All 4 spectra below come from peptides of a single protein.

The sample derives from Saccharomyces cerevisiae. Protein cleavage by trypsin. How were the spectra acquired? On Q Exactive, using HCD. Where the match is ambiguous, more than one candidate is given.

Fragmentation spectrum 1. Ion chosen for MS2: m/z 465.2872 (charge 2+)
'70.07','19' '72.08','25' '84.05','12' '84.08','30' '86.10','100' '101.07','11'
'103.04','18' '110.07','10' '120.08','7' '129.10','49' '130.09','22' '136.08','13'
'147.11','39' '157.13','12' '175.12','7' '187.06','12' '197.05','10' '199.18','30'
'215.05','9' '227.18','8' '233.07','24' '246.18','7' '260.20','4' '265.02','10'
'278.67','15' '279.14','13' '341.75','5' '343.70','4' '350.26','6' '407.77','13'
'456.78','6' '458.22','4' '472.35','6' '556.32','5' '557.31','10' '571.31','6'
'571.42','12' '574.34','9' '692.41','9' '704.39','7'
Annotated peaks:
72.08 → immonium V
84.08 → immonium K-NH3
86.10 → immonium L/I
129.10 → y1-H2O+
130.09 → y1-NH3+
147.11 → y1+
199.18 → internal IL-CO
227.18 → internal IL
246.18 → y2+
341.75 → y6-NH3++
350.26 → y6++
407.77 → y7++
456.78 → precursor-NH3++
458.22 → b4+
472.35 → y4+
571.31 → b5+
571.42 → y5+
Assignment: DDKVILVK
Confidence: 99%

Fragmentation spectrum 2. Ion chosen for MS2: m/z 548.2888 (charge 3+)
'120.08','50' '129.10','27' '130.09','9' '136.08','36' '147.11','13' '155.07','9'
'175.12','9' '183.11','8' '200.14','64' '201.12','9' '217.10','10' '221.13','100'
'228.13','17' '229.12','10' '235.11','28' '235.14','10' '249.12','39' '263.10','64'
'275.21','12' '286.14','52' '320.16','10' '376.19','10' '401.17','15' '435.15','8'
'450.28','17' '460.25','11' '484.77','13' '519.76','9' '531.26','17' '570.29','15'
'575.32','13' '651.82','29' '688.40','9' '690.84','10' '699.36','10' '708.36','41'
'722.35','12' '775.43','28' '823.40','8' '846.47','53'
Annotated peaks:
120.08 → immonium F
129.10 → y1-H2O+
130.09 → y1-NH3+
136.08 → immonium Y
147.11 → y1+
200.14 → a2+
228.13 → b2+
450.28 → y3+
519.76 → y8++
531.26 → b9-NH3++
570.29 → y9++
651.82 → y10++
699.36 → y11-H2O++
708.36 → y11++
823.40 → y6+
Assignment: NILYTSKEEDFRK
Confidence: 99%

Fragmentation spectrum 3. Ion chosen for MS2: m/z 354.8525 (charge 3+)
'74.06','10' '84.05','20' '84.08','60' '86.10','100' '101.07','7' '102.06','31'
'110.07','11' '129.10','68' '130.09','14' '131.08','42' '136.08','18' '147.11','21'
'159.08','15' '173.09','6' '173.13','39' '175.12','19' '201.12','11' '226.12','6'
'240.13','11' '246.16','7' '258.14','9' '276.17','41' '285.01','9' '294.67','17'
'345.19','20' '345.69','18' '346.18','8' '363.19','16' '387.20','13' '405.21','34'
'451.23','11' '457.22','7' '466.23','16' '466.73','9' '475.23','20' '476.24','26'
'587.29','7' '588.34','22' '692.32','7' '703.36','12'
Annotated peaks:
74.06 → immonium T
84.05 → immonium E-H2O
84.08 → immonium K-NH3
86.10 → immonium L/I
102.06 → immonium E
175.12 → y1+
276.17 → y2+
387.20 → y3-H2O+
405.21 → y3+
466.23 → y8-H2O++
466.73 → y8-NH3++
475.23 → y8++
476.24 → y4+
692.32 → y6+
Assignment: IKESEAETR
Confidence: 99%

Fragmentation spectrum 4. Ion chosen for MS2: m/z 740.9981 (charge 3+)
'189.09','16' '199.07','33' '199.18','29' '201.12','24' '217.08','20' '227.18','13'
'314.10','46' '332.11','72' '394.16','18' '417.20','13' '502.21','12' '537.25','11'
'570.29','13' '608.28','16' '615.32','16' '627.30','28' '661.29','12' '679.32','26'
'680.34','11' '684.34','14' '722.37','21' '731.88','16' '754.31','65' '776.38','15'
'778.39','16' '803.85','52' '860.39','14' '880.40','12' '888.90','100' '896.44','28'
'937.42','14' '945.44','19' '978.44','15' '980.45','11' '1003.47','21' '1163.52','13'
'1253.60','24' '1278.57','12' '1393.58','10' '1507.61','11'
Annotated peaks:
189.09 → a2+
199.07 → b2-H2O+
217.08 → b2+
314.10 → b3-H2O+
332.11 → b3+
502.21 → b5+
754.31 → y13++
776.38 → y6+
803.85 → y14++
860.39 → y15++
880.40 → y16-NH3++
888.90 → y16++
945.44 → y17++
978.44 → y8+
1163.52 → y10+
1393.58 → y12+
1507.61 → y13+
Assignment: DTDIGLVNDDANSDEKENEK
Confidence: 99%

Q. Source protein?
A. Multiple RNA-binding domain-containing protein 1 (MRD1, Q06106).

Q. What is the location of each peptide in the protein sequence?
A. DTDIGLVNDDANSDEKENEK (252-271), IKESEAETR (294-302), NILYTSKEEDFRK (351-363), DDKVILVK (530-537).

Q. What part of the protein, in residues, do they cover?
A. 50 of the 887 residues, or 6%.